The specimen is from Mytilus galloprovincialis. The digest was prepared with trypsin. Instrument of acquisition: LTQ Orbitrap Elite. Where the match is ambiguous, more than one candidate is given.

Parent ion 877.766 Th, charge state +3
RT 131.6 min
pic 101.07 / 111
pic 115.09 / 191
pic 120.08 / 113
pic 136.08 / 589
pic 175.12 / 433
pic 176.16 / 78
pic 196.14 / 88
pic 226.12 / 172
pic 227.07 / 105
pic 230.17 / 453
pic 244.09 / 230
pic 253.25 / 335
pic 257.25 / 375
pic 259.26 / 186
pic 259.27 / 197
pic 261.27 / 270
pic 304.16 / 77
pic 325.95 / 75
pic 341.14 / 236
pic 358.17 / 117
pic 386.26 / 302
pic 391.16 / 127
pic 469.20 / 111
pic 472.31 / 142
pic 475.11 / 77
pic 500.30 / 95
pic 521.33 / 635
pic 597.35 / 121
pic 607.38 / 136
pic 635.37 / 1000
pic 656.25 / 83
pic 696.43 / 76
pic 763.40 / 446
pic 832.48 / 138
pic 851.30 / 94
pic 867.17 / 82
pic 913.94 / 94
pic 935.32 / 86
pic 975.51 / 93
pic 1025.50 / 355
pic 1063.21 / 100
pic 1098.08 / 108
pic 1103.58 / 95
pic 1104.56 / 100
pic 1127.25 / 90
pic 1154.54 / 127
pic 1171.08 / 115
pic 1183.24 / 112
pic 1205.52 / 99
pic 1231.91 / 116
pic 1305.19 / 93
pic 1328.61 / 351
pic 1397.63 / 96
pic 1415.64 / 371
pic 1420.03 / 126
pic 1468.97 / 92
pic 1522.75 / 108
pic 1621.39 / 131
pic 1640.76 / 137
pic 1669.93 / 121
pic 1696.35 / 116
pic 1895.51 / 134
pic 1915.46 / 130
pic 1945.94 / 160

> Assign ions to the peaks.
101.07 [Imm-Q], 120.08 [Imm-F], 136.08 [Imm-Y], 175.12 [y1], 226.12 [int PQ], 230.17 [whole tag], 244.09 [int QD], 304.16 [y2], 341.14 [int PQD], 358.17 [y3-17], 391.16 [int FDQ], 469.20 [int PQDQ], 472.31 [int K(tmt)N], 521.33 [b2], 607.38 [a3], 635.37 [b3], 763.40 [y6], 975.51 [b6], 1025.50 [y8], 1103.58 [b7], 1154.54 [y9], 1328.61 [y11], 1397.63 [y12-18], 1415.64 [y12]

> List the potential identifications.
* YK(tmt)NPQDQLSSSEFDQFLAER | very high, 99%

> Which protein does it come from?
TOM1-like protein 2 (MGAL_10B092367A, A0A8B6GRI0), residues 369 to 388.

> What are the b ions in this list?
b2, b3, b6 and b7.

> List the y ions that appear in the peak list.
y1, y2, y6, y8, y9, y11 and y12.